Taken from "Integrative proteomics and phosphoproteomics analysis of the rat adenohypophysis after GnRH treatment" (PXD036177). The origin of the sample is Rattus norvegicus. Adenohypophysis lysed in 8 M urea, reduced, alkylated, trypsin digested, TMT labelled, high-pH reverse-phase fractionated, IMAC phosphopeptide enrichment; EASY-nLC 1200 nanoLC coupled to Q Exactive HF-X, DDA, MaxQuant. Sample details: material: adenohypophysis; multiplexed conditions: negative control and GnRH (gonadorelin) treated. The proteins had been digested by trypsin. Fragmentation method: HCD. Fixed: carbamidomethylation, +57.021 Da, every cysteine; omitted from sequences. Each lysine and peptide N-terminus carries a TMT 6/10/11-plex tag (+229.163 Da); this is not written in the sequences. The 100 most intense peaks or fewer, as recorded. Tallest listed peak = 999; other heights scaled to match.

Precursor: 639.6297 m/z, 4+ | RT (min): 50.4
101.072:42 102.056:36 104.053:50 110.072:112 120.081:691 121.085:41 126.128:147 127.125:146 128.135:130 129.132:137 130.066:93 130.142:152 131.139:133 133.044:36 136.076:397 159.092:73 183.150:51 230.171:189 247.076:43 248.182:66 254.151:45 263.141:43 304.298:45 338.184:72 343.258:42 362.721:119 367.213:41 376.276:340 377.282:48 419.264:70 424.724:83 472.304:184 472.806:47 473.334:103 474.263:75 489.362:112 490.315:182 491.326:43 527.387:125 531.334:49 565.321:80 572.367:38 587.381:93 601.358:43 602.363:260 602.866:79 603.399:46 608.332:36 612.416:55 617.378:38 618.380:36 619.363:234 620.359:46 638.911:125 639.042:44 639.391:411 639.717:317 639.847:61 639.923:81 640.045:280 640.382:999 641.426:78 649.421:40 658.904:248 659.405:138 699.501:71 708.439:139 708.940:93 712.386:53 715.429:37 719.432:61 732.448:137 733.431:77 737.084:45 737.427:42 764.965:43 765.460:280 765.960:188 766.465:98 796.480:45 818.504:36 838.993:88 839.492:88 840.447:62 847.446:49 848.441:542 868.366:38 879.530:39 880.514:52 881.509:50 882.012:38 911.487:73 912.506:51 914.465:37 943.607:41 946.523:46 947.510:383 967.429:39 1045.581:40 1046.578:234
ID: LKQDPYLVNFFLENK
Match confidence: 99%
Precursor error: +5.0 ppm
Backbone bonds with an ion: 11 of 14
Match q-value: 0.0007
Protein: FHF complex subunit HOOK interacting protein 2A (Fhip2a, D4A3I5)
Neutral mass: 2554.490 Da
Residues the ladder does not order: K2-D4, P5-Y6
Peaks accounted for: 376.276 y1, 490.315 y2, 619.363 y3, 732.448 y4, 343.258 b1, 943.607 b4, 472.304 b4 2+, 602.363 b6 2+, 658.904 b7 2+, 708.439 b8 2+, 765.460 b9 2+, 838.993 b10 2+, 601.358 y3-H2O, 101.072 imm(Q), 102.056 imm(E), 120.081 imm(F), 136.076 imm(Y), 230.171 tag ion, 126.128 tag reporter, 127.125 tag reporter, 128.135 tag reporter, 129.132 tag reporter, 130.142 tag reporter, 131.139 tag reporter, 121.085 imm(F) M+1, 377.282 y1 M+1, 472.806 b4 2+ M+1, 602.866 b6 2+ M+1, 659.405 b7 2+ M+1, 708.940 b8 2+ M+1, 765.960 b9 2+ M+1, 766.465 b9 2+ M+2, 839.492 b10 2+ M+1